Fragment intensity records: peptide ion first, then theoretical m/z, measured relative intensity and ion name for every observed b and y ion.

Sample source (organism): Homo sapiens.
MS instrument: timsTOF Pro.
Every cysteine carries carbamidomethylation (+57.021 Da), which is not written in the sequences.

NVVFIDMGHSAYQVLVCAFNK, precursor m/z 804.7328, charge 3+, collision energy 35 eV
* 313.187 -> 999 b3
* 460.255 -> 242 b4
* 479.261 -> 87 y4
* 639.292 -> 669 y5
* 667.814 -> 87 b12^2
* 688.366 -> 116 b6
* 738.360 -> 659 y6
* 768.885 -> 669 y13^2
* 851.444 -> 349 y7
* 920.429 -> 543 y16^2
* 950.513 -> 301 y8
* 976.971 -> 786 y17^2
* 1050.506 -> 456 y18^2
* 1078.571 -> 310 y9
* 1100.040 -> 213 y19^2
* 1100.519 -> 194 b10
* 1171.556 -> 97 b11
* 1241.635 -> 233 y10
* 1312.672 -> 310 y11
* 1334.620 -> 369 b12
* 1399.704 -> 271 y12

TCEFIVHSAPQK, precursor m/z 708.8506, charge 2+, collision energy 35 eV
* 372.224 -> 999 y3
* 391.128 -> 295 b3
* 443.261 -> 512 y4
* 530.293 -> 704 y5
* 538.197 -> 435 b4
* 879.505 -> 371 y8
* 1026.573 -> 307 y9
* 1155.616 -> 243 y10

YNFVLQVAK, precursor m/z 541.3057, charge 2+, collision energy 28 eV
* 278.114 -> 307 b2
* 317.218 -> 311 y3
* 425.182 -> 189 b3
* 445.277 -> 234 y4
* 524.250 -> 70 b4
* 558.361 -> 999 y5
* 657.429 -> 556 y6
* 804.498 -> 475 y7
* 918.541 -> 189 y8

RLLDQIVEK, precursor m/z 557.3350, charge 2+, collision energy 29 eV
* 276.155 -> 792 y2
* 375.224 -> 276 y3
* 383.277 -> 344 b3
* 498.303 -> 827 b4
* 616.366 -> 873 y5
* 626.362 -> 838 b5
* 731.393 -> 517 y6
* 739.446 -> 987 b6
* 838.515 -> 999 b7
* 957.562 -> 574 y8
* 967.557 -> 907 b8

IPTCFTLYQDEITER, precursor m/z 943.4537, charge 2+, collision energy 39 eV
* 405.209 -> 306 y3
* 619.291 -> 386 b5
* 647.336 -> 946 y5
* 720.339 -> 999 b6
* 762.363 -> 240 y6
* 833.423 -> 120 b7
* 890.421 -> 280 y7
* 996.486 -> 133 b8
* 1053.485 -> 146 y8
* 1166.569 -> 559 y9
* 1239.571 -> 133 b10
* 1481.698 -> 240 b12
* 1675.763 -> 519 y13

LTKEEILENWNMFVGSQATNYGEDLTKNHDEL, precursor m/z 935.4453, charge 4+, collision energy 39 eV
* 261.145 -> 384 y2
* 485.254 -> 639 y8^2
* 513.230 -> 80 y4
* 535.790 -> 591 b9^2
* 601.319 -> 208 b5
* 607.288 -> 72 y10^2
* 627.273 -> 200 y5
* 628.830 -> 831 b10^2
* 635.799 -> 248 y11^2
* 685.851 -> 591 b11^2
* 714.403 -> 512 b6
* 717.331 -> 168 y12^2
* 751.371 -> 999 b12^2
* 755.368 -> 280 y6
* 824.876 -> 336 y14^2
* 824.906 -> 527 b13^2
* 827.487 -> 392 b7
* 860.395 -> 160 y15^2
* 874.440 -> 240 b14^2
* 902.951 -> 200 b15^2
* 924.424 -> 152 y16^2
* 956.530 -> 424 b8
* 967.940 -> 256 y17^2
* 969.500 -> 392 y8
* 996.451 -> 855 y18^2
* 1045.985 -> 384 y19^2
* 1046.014 -> 192 b18^2
* 1070.573 -> 184 b9
* 1084.527 -> 152 y9
* 1119.519 -> 496 y20^2
* 1185.039 -> 431 y21^2
* 1213.570 -> 296 y10
* 1242.061 -> 232 y22^2
* 1256.652 -> 80 b10
* 1370.695 -> 360 b11
* 1392.122 -> 799 y24^2
* 1433.654 -> 272 y12

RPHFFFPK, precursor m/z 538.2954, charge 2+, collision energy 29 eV
* 244.166 -> 622 y2
* 254.161 -> 556 b2
* 391.220 -> 159 b3
* 391.234 -> 192 y3
* 538.288 -> 66 b4
* 538.302 -> 999 y4
* 685.357 -> 304 b5
* 685.371 -> 225 y5
* 822.430 -> 126 y6
* 832.425 -> 569 b6
* 919.482 -> 159 y7

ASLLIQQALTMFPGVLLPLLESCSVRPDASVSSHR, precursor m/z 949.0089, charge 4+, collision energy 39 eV
* 385.245 -> 799 b4
* 486.242 -> 970 y4
* 498.329 -> 514 b5
* 743.379 -> 157 y7
* 825.483 -> 385 b8
* 998.997 -> 999 y18^2
* 1111.560 -> 328 y10
* 1112.081 -> 357 y20^2
* 1190.126 -> 328 y22^2
* 1238.652 -> 457 y23^2

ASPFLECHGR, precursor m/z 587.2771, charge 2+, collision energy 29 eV
* 256.129 -> 658 b3
* 369.199 -> 999 y3
* 403.198 -> 658 b4
* 516.282 -> 316 b5
* 529.230 -> 487 y4
* 658.273 -> 743 y5
* 771.357 -> 418 y6
* 918.425 -> 102 y7
* 1015.478 -> 580 y8

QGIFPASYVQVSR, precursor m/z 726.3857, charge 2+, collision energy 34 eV
* 299.171 -> 413 b3
* 361.219 -> 413 y3
* 446.240 -> 530 b4
* 489.278 -> 223 y4
* 588.346 -> 329 y5
* 701.362 -> 106 b7
* 751.410 -> 290 y6
* 838.442 -> 407 y7
* 909.479 -> 151 y8
* 963.493 -> 106 b9
* 1006.532 -> 999 y9
* 1153.600 -> 329 y10
* 1190.620 -> 257 b11
* 1266.684 -> 324 y11

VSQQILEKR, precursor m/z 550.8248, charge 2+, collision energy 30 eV
* 303.214 -> 730 y2
* 315.166 -> 420 b3
* 432.257 -> 537 y3
* 443.225 -> 260 b4
* 545.341 -> 739 y4
* 556.309 -> 327 b5
* 658.425 -> 999 y5
* 786.483 -> 311 y6
* 798.436 -> 84 b7
* 914.542 -> 76 y7
* 1001.574 -> 185 y8